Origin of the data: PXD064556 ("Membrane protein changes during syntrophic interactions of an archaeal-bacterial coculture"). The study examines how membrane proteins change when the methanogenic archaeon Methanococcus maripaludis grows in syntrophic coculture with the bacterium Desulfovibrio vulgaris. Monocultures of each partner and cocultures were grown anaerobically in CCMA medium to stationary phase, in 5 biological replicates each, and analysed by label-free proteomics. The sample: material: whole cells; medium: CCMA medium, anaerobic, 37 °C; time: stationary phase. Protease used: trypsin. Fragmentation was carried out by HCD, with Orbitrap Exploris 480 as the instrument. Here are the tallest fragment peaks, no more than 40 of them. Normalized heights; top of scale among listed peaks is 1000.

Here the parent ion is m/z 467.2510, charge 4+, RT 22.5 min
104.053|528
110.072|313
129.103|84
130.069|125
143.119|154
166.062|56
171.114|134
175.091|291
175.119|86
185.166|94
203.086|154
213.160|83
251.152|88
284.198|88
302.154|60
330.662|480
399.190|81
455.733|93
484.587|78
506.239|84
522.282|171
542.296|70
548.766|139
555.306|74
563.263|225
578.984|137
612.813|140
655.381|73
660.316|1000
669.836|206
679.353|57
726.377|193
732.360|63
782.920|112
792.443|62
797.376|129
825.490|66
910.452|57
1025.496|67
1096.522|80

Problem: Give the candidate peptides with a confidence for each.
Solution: {"MAVLLNKADIHPGMAER": "99%"}

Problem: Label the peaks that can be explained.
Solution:
mz,ion
660.316,y6
104.053,imm. M
330.662,y6^2
110.072,imm. H
175.091,a2
563.263,y5
669.836,y12^2
726.377,y13^2
522.282,y14^3
143.119,int AV-CO
203.086,b2
612.813,y11^2
548.766,y10^2
578.984,y16^3
171.114,int AV
797.376,y7
782.920,y14^2
185.166,int VL-CO
455.733,y8^2
251.152,int IH
284.198,int AVL
175.119,y1
506.239,y4
213.160,int VL
399.190,y7^2
1096.522,y10
484.587,y13^3
555.306,y15^3
1025.496,y9
302.154,b3
910.452,y8